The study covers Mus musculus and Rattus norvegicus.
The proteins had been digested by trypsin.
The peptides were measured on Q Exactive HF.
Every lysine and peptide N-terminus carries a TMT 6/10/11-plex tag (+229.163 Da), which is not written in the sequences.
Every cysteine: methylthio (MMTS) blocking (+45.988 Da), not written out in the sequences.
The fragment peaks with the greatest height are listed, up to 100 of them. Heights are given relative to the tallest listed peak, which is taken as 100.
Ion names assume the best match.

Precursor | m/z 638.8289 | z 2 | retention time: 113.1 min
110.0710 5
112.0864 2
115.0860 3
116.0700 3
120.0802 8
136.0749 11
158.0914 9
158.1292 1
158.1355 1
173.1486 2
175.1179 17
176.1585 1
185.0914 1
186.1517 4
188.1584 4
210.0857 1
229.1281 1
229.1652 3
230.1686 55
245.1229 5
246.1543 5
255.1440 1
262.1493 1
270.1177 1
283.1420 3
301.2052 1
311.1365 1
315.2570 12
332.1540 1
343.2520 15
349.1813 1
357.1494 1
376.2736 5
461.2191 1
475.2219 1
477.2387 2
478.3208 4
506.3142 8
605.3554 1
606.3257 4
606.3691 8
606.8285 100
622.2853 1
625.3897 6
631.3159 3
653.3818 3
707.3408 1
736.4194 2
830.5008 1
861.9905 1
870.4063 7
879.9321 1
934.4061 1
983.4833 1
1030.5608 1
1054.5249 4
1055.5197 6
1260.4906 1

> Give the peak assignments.
175.1179 y1, 262.1493 y2, 349.1813 y3, 477.2387 y5, 934.4061 y8, 343.2520 b1, 506.3142 b2, 653.3818 b3, 158.0914 y1-NH3, 245.1229 y2-NH3, 332.1540 y3-NH3, 707.3408 y7-CH4SO, 870.4063 y8-CH4SO, 736.4194 b4-CH4SO, 315.2570 a1, 478.3208 a2, 625.3897 a3, 606.8285 parent-CH4SO++, 112.0864 R-NH3 immonium, 120.0802 F immonium, 136.0749 Y immonium, 230.1686 whole tag

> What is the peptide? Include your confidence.
IYFM[+15.9949]AGSSR, probability 99%